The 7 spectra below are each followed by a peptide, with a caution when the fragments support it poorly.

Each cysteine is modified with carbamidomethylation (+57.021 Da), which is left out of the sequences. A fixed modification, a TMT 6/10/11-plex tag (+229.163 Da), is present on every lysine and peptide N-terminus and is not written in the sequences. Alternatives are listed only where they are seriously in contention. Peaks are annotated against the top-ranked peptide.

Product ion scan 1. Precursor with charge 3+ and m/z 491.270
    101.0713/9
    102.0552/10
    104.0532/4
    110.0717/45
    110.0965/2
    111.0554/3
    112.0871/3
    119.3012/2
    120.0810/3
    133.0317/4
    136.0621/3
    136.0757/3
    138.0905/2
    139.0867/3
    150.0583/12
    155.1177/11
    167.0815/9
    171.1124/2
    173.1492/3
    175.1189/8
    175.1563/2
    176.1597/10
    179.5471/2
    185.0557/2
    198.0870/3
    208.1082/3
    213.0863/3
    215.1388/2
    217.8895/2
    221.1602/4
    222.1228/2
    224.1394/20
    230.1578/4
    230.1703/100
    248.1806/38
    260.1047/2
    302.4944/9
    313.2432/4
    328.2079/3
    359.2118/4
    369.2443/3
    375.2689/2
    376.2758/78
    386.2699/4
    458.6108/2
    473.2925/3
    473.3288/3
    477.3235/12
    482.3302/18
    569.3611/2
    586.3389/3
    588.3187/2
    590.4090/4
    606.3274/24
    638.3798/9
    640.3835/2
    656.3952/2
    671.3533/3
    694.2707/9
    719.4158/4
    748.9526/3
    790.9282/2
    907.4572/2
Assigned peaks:
* 112.09 = Imm-R-17
* 230.17 = whole tag
* 328.21 = b4-98^2+
* 376.28 = y1
* 386.27 = b1
* 458.61 = prec-98^3+
* 473.29 = y2-18
* 482.33 = b2-17
* 569.36 = b3-17
* 588.32 = y3-18
* 606.33 = y3
* 719.42 = y4
Matches: {"RLSS(+79.97)LDDK": "80%", "RLS(+79.97)SLDDK": "20%"}

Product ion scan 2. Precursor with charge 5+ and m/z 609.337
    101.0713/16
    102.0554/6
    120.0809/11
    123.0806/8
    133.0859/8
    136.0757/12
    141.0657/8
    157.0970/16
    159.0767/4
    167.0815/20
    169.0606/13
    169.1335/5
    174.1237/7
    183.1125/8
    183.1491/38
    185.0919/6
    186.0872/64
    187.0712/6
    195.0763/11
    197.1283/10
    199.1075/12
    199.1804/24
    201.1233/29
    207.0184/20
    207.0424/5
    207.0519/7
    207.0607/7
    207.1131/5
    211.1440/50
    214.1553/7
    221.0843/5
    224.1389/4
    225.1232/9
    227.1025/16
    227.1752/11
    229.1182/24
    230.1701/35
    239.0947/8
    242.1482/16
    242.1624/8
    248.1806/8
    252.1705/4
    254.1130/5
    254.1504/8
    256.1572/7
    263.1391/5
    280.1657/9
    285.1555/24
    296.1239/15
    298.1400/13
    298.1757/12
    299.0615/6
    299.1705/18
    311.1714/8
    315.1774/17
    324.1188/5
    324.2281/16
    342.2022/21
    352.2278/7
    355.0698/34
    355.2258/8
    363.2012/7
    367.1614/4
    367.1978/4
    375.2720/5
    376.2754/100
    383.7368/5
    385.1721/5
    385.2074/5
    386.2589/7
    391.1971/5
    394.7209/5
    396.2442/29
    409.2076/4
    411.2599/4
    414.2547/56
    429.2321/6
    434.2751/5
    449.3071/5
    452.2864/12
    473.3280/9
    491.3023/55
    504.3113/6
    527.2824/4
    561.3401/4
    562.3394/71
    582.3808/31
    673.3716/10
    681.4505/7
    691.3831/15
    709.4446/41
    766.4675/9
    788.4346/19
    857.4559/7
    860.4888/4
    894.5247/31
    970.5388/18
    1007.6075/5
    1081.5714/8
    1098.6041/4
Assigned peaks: none
Matches: no peptide assigned

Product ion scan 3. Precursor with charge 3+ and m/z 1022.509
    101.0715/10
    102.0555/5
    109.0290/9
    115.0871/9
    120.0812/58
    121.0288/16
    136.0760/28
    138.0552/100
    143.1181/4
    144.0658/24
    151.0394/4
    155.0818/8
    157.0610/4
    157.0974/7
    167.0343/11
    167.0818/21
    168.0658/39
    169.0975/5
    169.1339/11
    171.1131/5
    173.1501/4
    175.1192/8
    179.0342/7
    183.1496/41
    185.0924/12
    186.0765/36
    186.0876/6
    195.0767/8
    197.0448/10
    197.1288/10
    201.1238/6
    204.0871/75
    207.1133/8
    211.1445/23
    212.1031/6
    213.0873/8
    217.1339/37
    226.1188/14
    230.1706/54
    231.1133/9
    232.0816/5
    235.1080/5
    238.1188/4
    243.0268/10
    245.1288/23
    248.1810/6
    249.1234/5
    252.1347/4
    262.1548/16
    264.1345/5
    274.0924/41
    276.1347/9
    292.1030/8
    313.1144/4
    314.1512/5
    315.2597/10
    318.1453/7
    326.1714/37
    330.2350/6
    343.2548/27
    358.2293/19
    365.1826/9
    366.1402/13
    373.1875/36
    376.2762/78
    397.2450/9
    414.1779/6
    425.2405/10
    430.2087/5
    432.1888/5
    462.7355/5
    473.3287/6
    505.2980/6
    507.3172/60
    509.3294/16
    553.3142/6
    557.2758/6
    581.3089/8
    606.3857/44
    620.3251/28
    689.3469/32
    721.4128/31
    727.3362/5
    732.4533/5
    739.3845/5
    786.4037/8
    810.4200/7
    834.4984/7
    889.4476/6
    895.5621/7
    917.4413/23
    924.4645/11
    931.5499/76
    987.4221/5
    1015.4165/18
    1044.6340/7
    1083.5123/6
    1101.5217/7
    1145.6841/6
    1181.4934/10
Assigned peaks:
* 101.07 = Imm-Q
* 120.08 = Imm-F
* 230.17 = whole tag
* 326.17 = internal PLD
* 330.24 = a1
* 358.23 = b1
* 373.19 = internal PFQ
* 376.28 = y1
* 425.24 = internal PLDV
* 430.21 = internal PFQG
* 505.30 = b2
* 507.32 = y2
* 557.28 = internal PSPFQ
* 606.39 = y3
* 620.33 = b3
* 689.35 = b4-98
* 721.41 = y4
* 786.40 = b5-98
* 834.50 = y5
* 917.44 = b6-98
* 931.55 = y6
* 987.42 = a6
* 1015.42 = b6
* 1044.63 = y7
* 1101.52 = b8-98
* 1145.68 = y8
* 1181.49 = b8-18
Matches: {"QFDS(+79.97)PMPSPFQGGSFTLPLDVMK picked at isotope +1": "98%"}

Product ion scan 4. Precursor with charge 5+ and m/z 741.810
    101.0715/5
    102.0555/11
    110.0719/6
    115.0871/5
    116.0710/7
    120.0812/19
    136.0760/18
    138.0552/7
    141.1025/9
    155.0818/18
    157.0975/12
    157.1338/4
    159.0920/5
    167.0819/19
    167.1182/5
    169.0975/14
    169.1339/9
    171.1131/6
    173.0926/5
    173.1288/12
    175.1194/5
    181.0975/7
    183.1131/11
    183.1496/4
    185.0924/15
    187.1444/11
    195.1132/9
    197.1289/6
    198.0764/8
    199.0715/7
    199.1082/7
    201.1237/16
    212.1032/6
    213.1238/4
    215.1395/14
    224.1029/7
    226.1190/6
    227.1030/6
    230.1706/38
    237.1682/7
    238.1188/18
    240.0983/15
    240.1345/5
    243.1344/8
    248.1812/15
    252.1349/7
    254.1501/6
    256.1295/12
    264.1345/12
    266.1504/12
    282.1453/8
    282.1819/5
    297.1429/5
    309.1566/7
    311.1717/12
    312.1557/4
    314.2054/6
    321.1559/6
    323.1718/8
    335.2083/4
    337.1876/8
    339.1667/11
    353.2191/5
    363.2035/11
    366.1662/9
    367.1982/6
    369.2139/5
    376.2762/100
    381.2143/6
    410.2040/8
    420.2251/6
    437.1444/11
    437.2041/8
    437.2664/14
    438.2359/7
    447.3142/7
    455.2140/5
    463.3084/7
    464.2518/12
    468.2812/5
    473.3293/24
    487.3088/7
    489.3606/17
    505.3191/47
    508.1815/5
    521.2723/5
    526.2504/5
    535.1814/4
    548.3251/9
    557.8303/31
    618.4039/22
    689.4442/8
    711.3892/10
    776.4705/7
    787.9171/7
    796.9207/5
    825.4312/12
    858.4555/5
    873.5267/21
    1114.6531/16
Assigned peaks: none
Matches: none found

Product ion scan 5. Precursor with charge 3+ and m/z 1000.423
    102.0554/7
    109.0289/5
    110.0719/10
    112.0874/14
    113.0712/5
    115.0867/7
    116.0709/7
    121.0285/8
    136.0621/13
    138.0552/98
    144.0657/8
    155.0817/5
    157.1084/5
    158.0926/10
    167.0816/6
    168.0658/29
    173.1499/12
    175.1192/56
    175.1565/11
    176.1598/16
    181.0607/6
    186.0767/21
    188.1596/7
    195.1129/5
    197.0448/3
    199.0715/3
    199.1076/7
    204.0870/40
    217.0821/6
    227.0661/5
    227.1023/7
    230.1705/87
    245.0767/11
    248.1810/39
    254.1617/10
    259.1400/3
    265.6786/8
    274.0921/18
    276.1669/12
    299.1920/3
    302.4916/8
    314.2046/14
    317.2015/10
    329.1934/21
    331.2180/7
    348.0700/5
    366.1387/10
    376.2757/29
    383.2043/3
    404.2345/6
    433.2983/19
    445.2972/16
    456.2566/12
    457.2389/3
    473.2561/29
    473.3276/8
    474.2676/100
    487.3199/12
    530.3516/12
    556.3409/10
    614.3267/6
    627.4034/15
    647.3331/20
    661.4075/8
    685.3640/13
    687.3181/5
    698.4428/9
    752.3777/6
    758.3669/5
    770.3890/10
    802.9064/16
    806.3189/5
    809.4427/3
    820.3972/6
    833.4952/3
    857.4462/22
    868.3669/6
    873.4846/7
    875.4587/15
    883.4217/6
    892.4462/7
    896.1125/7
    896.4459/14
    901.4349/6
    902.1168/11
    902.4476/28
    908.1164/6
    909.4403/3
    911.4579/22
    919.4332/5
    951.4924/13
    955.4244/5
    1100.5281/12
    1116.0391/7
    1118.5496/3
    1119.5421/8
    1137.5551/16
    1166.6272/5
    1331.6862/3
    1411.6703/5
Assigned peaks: none
Matches: none found

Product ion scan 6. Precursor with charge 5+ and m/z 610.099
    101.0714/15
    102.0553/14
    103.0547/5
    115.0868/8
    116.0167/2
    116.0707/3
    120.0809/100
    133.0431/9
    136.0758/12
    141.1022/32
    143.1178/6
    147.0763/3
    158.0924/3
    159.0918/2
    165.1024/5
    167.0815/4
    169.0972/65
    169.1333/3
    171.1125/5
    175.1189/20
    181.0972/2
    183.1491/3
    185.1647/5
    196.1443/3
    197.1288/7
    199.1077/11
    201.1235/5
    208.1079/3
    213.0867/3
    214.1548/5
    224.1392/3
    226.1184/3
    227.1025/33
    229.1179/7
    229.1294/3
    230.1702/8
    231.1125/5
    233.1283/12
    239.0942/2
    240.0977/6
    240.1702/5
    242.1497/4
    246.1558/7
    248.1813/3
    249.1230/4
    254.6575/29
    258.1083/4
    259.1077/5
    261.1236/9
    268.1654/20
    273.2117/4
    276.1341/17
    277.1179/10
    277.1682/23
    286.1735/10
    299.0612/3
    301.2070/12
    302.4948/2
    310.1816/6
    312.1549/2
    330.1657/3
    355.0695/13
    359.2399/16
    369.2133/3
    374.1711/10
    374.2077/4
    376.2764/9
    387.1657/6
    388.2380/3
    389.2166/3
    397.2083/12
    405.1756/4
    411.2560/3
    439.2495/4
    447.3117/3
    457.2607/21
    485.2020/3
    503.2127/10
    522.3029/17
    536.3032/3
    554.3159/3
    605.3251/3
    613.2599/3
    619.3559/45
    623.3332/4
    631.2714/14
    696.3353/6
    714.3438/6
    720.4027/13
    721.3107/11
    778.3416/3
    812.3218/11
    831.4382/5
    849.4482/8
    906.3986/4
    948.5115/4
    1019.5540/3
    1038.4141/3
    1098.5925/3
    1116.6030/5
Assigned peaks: none
Matches: no reliable match

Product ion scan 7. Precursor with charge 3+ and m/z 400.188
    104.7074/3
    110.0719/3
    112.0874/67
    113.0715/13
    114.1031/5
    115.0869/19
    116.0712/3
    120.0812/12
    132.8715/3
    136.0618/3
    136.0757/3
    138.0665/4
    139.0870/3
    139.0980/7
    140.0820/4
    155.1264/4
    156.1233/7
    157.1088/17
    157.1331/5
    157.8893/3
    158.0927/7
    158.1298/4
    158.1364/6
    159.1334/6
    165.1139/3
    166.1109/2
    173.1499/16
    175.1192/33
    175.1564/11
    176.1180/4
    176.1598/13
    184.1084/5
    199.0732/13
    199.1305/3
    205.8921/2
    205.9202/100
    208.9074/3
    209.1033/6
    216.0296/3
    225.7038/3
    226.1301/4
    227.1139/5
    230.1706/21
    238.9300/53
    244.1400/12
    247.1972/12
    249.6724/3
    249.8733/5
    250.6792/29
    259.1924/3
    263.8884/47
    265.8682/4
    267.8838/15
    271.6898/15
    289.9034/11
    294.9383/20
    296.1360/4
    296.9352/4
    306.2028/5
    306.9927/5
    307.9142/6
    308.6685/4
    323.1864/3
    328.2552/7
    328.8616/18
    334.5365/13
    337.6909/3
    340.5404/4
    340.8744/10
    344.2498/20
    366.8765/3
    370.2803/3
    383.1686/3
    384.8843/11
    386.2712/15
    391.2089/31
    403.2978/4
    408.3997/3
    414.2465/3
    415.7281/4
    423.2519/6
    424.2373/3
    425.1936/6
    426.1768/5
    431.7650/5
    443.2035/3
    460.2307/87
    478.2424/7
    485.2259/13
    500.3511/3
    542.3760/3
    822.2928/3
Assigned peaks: none
Matches: none found

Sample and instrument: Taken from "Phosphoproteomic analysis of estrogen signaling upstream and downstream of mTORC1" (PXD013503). The sample was taken from Homo sapiens. The instrument was Q Exactive.